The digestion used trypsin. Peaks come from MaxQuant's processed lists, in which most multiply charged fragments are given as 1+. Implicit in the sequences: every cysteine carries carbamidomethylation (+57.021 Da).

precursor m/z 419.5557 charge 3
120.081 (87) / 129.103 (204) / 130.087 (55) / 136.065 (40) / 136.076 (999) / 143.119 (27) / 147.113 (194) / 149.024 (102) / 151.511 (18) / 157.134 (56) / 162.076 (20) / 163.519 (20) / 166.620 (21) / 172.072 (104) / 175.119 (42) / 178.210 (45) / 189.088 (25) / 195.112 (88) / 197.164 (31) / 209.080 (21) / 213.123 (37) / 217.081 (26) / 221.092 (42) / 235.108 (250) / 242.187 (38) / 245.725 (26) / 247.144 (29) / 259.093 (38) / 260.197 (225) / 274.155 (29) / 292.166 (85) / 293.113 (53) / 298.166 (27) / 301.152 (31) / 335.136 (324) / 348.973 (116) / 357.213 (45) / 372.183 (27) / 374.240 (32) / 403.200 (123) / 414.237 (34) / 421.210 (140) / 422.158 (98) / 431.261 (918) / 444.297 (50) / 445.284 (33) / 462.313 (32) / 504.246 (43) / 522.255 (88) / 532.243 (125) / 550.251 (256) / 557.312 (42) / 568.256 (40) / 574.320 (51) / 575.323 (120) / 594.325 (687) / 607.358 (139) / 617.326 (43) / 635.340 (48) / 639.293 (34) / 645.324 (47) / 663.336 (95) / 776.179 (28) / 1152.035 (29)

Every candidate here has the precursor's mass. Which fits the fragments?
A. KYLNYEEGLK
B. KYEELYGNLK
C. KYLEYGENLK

KYEELYGNLK, candidate B. The b and y ion matches total 3 for A, 9 for B and 4 for C.

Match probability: 99%
Labelled peaks: [(129.103, "y1-18"), (130.087, "y1-17"), (136.076, "Imm-Y"), (147.113, "y1"), (172.072, "int. GN"), (221.092, "int. YG"), (242.187, "y2-18"), (259.093, "int. EE"), (260.197, "y2"), (274.155, "b2-18"), (292.166, "b2"), (293.113, "int. YE"), (335.136, "int. YGN"), (357.213, "y3-17"), (374.240, "y3"), (403.200, "b3-18"), (414.237, "y4-17"), (421.210, "b3"), (422.158, "int. YEE"), (431.261, "y4"), (522.255, "a4"), (532.243, "b4-18"), (550.251, "b4"), (594.325, "y5"), (635.340, "a5"), (645.324, "b5-18"), (663.336, "b5")]